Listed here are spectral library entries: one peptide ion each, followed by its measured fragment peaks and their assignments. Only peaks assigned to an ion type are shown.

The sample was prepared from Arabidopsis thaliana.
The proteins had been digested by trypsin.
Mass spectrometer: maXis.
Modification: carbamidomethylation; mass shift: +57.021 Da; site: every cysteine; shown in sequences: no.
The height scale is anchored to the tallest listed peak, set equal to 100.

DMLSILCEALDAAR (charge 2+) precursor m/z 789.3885
mz 247.07 intensity 16 "b2"
mz 360.16 intensity 26 "b3"
mz 429.18 intensity 100 "b4-H2O"
mz 432.22 intensity 27 "y4"
mz 447.19 intensity 17 "b4"
mz 542.27 intensity 18 "b5-H2O"
mz 545.30 intensity 17 "y5"
mz 745.38 intensity 23 "y7"
mz 905.41 intensity 87 "y8"
mz 1018.49 intensity 77 "y9"
mz 1131.58 intensity 74 "y10"
mz 1218.62 intensity 52 "y11"
P(correct): 99%

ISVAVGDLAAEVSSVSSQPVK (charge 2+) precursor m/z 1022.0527
mz 343.23 intensity 79 "y3"
mz 371.23 intensity 49 "b4"
mz 452.28 intensity 34 "b5-H2O"
mz 470.30 intensity 54 "b5"
mz 558.32 intensity 29 "y5"
mz 624.34 intensity 42 "b7-H2O"
mz 642.34 intensity 38 "b7"
mz 645.35 intensity 77 "y6"
mz 737.41 intensity 32 "b8-H2O"
mz 744.41 intensity 21 "y7"
mz 755.43 intensity 28 "b8"
mz 826.46 intensity 68 "b9"
mz 831.45 intensity 64 "y8"
mz 879.49 intensity 19 "b10-H2O"
mz 918.49 intensity 100 "y9"
mz 1017.55 intensity 47 "y10"
mz 1129.59 intensity 23 "y11-NH3"
mz 1217.64 intensity 39 "y12"
mz 1288.67 intensity 56 "y13"
mz 1573.82 intensity 26 "y16"
P(correct): 99%